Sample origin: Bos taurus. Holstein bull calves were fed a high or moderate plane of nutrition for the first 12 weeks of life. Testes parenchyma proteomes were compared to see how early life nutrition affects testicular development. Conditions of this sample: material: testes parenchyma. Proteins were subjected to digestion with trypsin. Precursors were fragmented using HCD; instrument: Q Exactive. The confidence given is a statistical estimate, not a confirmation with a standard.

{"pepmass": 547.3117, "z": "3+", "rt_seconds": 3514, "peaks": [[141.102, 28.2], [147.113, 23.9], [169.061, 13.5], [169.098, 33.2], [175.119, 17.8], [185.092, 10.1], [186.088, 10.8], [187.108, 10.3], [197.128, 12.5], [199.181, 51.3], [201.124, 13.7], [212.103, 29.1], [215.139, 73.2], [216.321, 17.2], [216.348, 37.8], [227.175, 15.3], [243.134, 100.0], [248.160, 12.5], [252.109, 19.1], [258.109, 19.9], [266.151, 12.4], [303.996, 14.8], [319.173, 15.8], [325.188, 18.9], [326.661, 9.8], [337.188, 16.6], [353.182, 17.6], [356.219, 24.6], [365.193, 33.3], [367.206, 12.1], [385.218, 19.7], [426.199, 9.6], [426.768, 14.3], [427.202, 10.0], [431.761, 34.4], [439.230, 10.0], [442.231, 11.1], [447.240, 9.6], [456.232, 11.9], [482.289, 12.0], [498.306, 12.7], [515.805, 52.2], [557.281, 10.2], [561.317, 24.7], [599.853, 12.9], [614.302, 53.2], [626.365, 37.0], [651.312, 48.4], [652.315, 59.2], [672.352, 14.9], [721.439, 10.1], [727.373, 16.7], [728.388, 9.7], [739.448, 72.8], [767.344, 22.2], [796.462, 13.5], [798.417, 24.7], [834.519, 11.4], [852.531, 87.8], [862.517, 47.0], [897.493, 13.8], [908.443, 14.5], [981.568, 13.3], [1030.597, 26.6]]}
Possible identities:
1. EGALAPAPAPSLHAPLK - 90%
Modified residues: none; Formula: C75H122N20O21; Precursor mass error: +2.4 ppm; Intensity explained: 19%; Organism: Bos taurus; Neutral mass: 1638.913 Da
Matched peaks: 147.113 y1, 169.061 b2-H2O, 258.109 b3, 353.182 b4-H2O, 431.761 y8++, 442.231 b5, 515.805 y10++, 599.853 y12++, 626.365 y13-H2O++, 862.517 y8, 1030.597 y10